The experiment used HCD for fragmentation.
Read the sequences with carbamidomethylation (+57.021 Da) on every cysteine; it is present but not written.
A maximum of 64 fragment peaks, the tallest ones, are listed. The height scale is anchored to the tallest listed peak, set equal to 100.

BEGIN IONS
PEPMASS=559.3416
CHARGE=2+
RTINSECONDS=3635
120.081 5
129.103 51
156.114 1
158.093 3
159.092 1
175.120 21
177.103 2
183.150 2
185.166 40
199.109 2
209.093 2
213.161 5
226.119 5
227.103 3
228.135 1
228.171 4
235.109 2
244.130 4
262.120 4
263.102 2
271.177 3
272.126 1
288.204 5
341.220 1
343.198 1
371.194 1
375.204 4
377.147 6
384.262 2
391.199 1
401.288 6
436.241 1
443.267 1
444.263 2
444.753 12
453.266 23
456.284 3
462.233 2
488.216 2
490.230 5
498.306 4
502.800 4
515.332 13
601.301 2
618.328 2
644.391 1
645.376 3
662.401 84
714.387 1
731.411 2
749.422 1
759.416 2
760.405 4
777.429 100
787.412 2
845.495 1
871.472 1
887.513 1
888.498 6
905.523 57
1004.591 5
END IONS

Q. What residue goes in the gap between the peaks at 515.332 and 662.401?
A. A gap of 147.069 fits phenylalanine (F), residue mass 147.068.

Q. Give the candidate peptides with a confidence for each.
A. {"LVKDFNLLR": "99%"}

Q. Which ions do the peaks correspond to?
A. 175.120: y1 +R, 288.204: y2 +L, 401.288: y3 +L, 515.332: y4 +N, 662.401: y5 +F, 777.429: y6 +D, 905.523: y7 +K, 453.266: y7^2, 1004.591: y8 +V, 502.800: y8^2, 213.161: b2 +LV, 456.284: b4 +KD, 158.093: y1-17, 271.177: y2-17, 384.262: y3-17, 498.306: y4-17, 645.376: y5-17, 759.416: y6-18, 760.405: y6-17, 887.513: y7-18, 888.498: y7-17, 444.263: y7-18^2, 444.753: y7-17^2, 185.166: a2, 228.135: int(NL), 228.171: int(VK), 235.109: int(DF-28), 244.130: int(KD), 262.120: int(FN), 263.102: int(DF), 341.220: int(NLL), 343.198: int(VKD), 375.204: int(FNL), 377.147: int(DFN), 391.199: int(KDF), 490.230: int(DFNL), 120.081: imm(F)